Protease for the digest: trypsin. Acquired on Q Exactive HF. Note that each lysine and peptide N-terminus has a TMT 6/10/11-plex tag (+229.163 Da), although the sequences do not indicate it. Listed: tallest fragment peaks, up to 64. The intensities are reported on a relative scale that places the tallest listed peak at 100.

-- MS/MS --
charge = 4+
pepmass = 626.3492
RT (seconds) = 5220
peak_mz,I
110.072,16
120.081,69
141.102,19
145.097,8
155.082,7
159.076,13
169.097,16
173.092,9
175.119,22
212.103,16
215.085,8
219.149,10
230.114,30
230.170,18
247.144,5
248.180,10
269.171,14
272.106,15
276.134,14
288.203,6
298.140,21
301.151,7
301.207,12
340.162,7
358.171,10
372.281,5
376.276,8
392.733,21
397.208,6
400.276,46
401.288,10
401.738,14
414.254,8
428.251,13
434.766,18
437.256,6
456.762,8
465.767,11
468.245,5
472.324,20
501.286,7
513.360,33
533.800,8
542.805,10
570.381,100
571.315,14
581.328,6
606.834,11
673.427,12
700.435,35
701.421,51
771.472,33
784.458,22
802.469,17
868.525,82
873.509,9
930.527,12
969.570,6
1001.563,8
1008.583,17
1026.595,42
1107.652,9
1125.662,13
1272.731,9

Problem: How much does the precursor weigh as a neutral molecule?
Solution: The neutral mass is 2501.368 Da, from (m/z − 1.00728) × 4.

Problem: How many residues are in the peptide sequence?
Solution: Number of residues: 24.

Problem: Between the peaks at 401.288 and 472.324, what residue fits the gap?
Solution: They sit 71.036 apart, and that matches alanine (A) (residue mass 71.037).

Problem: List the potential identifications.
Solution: AVIGMTAGATGAFVGTPAEVALIR
Reliability: near certain, 99%

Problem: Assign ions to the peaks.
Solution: immonium F 120.081; PA-CO internal 141.102; TA-CO internal 145.097; TA-H2O internal 155.082; TG internal 159.076; PA internal 169.097; TA internal 173.092; y1 175.119; TAG-H2O internal 212.103; FV-CO internal 219.149; TAG internal 230.114; cleaved tag 230.170; FV internal 247.144; GAF internal 276.134; y2 288.203; PAE internal 298.140; TAGA internal 301.151; b1 301.207; a2 372.281; PAEV internal 397.208; b2 400.276; y3 401.288; y8²⁺ 434.766; PAEVA internal 468.245; y4 472.324; b3 513.360; b4 570.381; PAEVAL internal 581.328; a5 673.427; y6 700.435; b5 701.421; y7 771.472; b6-H2O 784.458; b6 802.469; y8 868.525; b7 873.509; b8 930.527; y9 969.570; b9 1001.563; y10-H2O 1008.583; y10 1026.595; y11-H2O 1107.652; y11 1125.662; y12 1272.731

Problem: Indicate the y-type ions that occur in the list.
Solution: y1, y2, y3, y4, y6, y7, y8, y9, y10, y11 and y12.

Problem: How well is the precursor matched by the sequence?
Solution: The calculated m/z is 626.3542, so the error is -8.1 ppm.

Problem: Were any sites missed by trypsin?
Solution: No missed cleavages.